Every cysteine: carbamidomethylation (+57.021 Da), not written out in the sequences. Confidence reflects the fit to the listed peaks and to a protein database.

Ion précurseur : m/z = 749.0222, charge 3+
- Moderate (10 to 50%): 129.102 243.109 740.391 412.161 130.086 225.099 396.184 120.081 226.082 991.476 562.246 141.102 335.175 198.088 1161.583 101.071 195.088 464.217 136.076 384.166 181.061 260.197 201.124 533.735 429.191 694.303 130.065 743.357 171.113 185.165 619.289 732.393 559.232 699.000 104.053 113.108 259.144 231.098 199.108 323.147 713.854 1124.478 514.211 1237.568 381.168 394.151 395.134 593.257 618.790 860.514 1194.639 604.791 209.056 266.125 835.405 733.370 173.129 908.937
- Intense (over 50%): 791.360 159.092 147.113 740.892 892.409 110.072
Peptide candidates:
- QNWFWGHQGLVTPTEEGMK (0.99)
Modifications: none; Molecular formula: C102H145N27O29S; Calculated monoisotopic mass: 2244.0422 Da; Error: +1.1 ppm; Source protein: Cytochrome P450 4F11 (CYP4F11, Q9HBI6); Protein positions: 57-75; Species: Homo sapiens; Precursor neutral mass: 2244.045 Da; Order not shown by the fragments: Q1-N2, W5-G6, H7-Q8, G9-L10, G17-M18
Peak annotations: a1 101.071; immonium M 104.053; immonium H 110.072; immonium F 120.081; y1-H2O 129.102; y1-NH3 130.086; y1 147.113; immonium W 159.092; internal GL 171.113; internal VT-CO 173.129; internal GH 195.088; internal TP 199.108; internal VT 201.124; b2-H2O 225.099; b2-NH3 226.082; internal TE 231.098; b2 243.109; internal HQ 266.125; internal GHQ 323.147; y3 335.175; internal WGH 381.168; y7++ 396.184; b3-NH3 412.161; b3 429.191; y4 464.217; internal PTEEG 514.211; b8-H2O++ 533.735; b4-NH3 559.232; b9-H2O++ 562.246; y5 593.257; b10-H2O++ 618.790; b10-H2O++ isotope 619.289; y6 694.303; y13++ 713.854; y7 791.360; y15++ 835.405; y8 892.409; y16++ 908.937; y9 991.476; b9-NH3 1124.478; y11 1161.583

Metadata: Sample species: Homo sapiens. The sample: method: Q Exactive, LC-MS/MS. Protein cleavage by trypsin. Fragmentation was done with HCD.